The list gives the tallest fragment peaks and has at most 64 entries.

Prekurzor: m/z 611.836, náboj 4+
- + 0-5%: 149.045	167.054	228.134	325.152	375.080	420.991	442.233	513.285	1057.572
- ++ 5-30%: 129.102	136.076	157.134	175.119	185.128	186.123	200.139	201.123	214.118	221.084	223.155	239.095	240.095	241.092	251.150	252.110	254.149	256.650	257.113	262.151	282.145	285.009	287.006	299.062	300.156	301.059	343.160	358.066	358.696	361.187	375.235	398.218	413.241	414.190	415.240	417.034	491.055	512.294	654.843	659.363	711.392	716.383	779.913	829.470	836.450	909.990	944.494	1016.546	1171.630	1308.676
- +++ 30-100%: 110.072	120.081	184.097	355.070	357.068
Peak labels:
Imm-H 110.072
Imm-F 120.081
a2 157.134
y1 175.119
b2 185.128
y4++ 256.650
y2 262.151
int(NLD) 343.160
y6++ 358.696
int(NVF) 361.187
y3 375.235
int(FLH) 398.218
b3 413.241
y7++ 415.240
int(K(succ)NV) 442.233
y4 512.294
y11++ 654.843
y5 659.363
y12++ 711.392
y6 716.383
y13++ 779.913
y7 829.470
y14++ 836.450
y15++ 909.990
y8 944.494
y17++ 1016.546
y9 1057.572
y10 1171.630
y11 1308.676
Ranking:
1. IAK(succ)NVFLHLHNLDLGFHLSR 0.99
Chemical formula: C113H174N32O29
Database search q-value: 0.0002
Protein: Iron-sulfur clusters transporter ABCB7, mitochondrial (Abcb7, Q61102)
Location: 225-244
Taxon: Mus musculus

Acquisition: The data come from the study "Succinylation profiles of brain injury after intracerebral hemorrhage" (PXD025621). The sample originates from Mus musculus. Sample details: strain: C57BL/6; material: brain tissue; treatment: sham (saline injection); time: 3 days after surgery; extract: succinyllysine-enriched peptides. The peptides result from digestion with trypsin. Acquisition details: instrument Q Exactive HF, fragmentation HCD.